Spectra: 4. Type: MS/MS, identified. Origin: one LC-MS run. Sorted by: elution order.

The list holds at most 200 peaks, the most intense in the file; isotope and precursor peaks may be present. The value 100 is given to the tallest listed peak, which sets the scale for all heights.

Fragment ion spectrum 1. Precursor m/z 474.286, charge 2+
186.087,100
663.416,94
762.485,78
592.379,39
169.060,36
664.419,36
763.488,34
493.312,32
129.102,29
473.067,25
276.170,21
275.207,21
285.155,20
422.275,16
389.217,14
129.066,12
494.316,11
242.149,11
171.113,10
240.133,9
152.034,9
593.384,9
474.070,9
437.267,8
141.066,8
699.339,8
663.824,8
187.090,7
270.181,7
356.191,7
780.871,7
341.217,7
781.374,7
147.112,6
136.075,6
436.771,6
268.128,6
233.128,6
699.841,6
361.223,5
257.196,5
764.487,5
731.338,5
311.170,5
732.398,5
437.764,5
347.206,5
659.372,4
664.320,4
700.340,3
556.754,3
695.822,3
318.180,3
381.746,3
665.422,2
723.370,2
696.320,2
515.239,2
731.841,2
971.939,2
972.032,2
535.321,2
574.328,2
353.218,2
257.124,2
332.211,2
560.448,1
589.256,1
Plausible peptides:
  GQVAVAFKK 0.99
Protein: glutamate--tRNA ligase (SS50377_11077, V6LYG6)
Residues the ladder does not order: G1-Q2
Ion assignments:
ion	m/z
y1-H2O+	129.10
y1+	147.11
b2-NH3+	169.06
int. VA	171.11
b2+	186.09
b2+ 13C	187.09
int. AVA	242.15
y2-H2O+	257.20
b3-NH3+	268.13
int. VAV	270.18
y2+	275.21
int. FK	276.17
b3+	285.16
int. VAF	318.18
y6++	332.21
int. VAVA	341.22
int. AFK	347.21
b4+	356.19
y7++	381.75
int. AVAF	389.22
y3+	422.28
y8-NH3++	437.27
y8-NH3++ 13C	437.76
y4+	493.31
y4+ 13C	494.32
y5+	592.38
y5+ 13C	593.38
y6+	663.42
y6+ 13C	664.42
y6+ 13C2	665.42
y7+	762.49
y7+ 13C	763.49
y7+ 13C2	764.49

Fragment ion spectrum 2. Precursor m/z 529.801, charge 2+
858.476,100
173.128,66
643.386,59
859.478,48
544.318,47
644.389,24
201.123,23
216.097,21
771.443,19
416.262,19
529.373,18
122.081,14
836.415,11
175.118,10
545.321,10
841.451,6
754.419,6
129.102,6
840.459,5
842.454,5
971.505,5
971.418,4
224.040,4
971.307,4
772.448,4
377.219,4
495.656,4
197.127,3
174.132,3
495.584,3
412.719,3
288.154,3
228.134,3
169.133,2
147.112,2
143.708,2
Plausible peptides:
  SLSQVQQLR 0.99
Protein: Uncharacterized protein (SS50377_12449, V6M2I3)
Residues the ladder does not order: S1-L2, Q7-L8
Ion assignments:
ion	m/z
a2+	173.13
a2+ 13C	174.13
y1+	175.12
b2+	201.12
int. SQ	216.10
int. QV	228.13
b3+	288.15
y3+	416.26
y4+	544.32
y4+ 13C	545.32
y5+	643.39
y5+ 13C	644.39
y6-NH3+	754.42
y6+	771.44
y6+ 13C	772.45
y7-H2O+	840.46
y7-NH3+	841.45
y7-NH3+ 13C	842.45
y7+	858.48
y7+ 13C	859.48

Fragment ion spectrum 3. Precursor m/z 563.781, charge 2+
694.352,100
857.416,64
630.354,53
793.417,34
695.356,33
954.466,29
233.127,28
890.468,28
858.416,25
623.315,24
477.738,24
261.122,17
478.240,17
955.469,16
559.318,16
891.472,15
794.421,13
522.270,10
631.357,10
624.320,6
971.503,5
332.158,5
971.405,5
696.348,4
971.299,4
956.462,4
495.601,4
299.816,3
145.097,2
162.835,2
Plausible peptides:
  TAPYATLM(ox)SR 0.99
Protein: Flagella associated protein (SS50377_18902, V6LAX1)
Residues the ladder does not order: T1-A2, L7-R10
Ion assignments:
ion	m/z
a2+	145.10
int. PY-CO	233.13
int. PY	261.12
int. APY	332.16
y8++	477.74
y8++ 13C	478.24
y4+	522.27
y5-CH4SO+	559.32
y5+	623.32
y5+ 13C	624.32
y6-CH4SO+	630.35
y6-CH4SO+ 13C	631.36
y6+	694.35
y6+ 13C	695.36
y7-CH4SO+	793.42
y7-CH4SO+ 13C	794.42
y7+	857.42
y7+ 13C	858.42
y8-CH4SO+	890.47
y8-CH4SO+ 13C	891.47
y8+	954.47
y8+ 13C	955.47

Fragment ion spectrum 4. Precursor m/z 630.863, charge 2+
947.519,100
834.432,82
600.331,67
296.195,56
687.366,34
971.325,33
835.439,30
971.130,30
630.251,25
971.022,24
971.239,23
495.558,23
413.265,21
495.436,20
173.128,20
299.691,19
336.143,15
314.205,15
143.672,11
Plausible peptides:
  VTIIFSPNIEK 0.90
Protein: TNase-like domain-containing protein (SS50377_16930, V6LHU4)
Residues the ladder does not order: V1-I3, P7-K11
Ion assignments:
ion	m/z
a2+	173.13
b3-H2O+	296.20
b3+	314.21
y5+	600.33
y6+	687.37
y7+	834.43
y7+ 13C	835.44
y8+	947.52

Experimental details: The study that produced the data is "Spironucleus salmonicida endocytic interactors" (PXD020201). The sample analysed here came from Spironucleus salmonicida. Native anti-HA co-immunoprecipitation from wild-type and HA-CHC transgenic S. salmonicida trophozoites without cross-linking; SDS-PAGE, Instant blue staining, in-gel trypsin digestion; label-free LC-MS/MS on Orbitrap Fusion Lumos; Scaffold spectral-count filtering. Cleaved with trypsin. Acquired on Orbitrap Fusion Lumos.